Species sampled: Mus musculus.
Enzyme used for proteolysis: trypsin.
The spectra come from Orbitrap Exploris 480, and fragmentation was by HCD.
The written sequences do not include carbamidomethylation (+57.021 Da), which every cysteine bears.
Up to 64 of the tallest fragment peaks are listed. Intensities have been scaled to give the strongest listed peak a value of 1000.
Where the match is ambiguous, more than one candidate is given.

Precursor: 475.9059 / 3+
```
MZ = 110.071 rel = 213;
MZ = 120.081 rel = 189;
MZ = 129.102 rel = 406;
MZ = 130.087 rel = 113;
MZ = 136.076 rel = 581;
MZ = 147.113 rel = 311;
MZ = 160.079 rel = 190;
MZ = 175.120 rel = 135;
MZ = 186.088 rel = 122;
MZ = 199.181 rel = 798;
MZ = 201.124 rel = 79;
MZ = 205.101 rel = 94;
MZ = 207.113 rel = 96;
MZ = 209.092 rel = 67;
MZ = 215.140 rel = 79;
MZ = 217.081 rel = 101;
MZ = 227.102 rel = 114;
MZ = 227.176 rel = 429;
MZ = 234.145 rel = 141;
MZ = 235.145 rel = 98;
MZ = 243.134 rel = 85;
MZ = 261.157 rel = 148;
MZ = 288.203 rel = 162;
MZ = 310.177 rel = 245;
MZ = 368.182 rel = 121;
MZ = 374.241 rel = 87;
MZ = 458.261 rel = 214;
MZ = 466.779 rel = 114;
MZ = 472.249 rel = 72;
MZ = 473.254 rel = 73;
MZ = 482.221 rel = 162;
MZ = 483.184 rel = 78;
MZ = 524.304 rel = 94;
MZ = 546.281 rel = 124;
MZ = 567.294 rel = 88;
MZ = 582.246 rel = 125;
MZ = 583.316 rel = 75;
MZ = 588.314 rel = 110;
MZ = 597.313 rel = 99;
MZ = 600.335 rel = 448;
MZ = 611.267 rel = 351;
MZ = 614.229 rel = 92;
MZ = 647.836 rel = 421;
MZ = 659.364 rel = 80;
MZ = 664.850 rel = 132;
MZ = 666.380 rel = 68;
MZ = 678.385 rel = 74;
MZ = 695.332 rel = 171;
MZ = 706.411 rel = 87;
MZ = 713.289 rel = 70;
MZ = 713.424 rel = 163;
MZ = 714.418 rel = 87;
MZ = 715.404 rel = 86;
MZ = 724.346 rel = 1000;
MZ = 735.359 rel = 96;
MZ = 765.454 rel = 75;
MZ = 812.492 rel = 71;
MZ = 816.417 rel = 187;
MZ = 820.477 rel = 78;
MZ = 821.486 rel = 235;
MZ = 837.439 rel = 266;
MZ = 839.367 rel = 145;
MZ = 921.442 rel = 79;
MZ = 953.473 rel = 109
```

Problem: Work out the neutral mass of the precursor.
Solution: 1424.696 Da, the result of (m/z minus 1.00728) times 3.

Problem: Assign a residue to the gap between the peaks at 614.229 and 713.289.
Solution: A residue mass of 99.068, that of valine (V), matches the observed gap of 99.060.

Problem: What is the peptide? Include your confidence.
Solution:
#1 MTEDHVLPELNK (prob. 0.99)

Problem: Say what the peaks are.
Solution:
imm H: 110.071
y_1-H2O: 129.102
y_1-NH3: 130.087
y_1: 147.113
a_2: 205.101
y_2: 261.157
y_3: 374.241
int TEDH: 483.184
y_5-NH3: 583.316
y_10-H2O++: 588.314
y_10++: 597.313
y_5: 600.335
b_5: 614.229
y_11++: 647.836
b_6: 713.289
y_6: 713.424
y_7: 812.492

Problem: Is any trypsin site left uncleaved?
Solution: No missed cleavages.

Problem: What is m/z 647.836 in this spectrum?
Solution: That peak, m/z 647.836, is y_11++: the last 11 residues (TEDHVLPELNK), charge 2+.

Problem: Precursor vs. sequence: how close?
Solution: Using the theoretical m/z of 475.9063, one obtains an error of -0.8 ppm.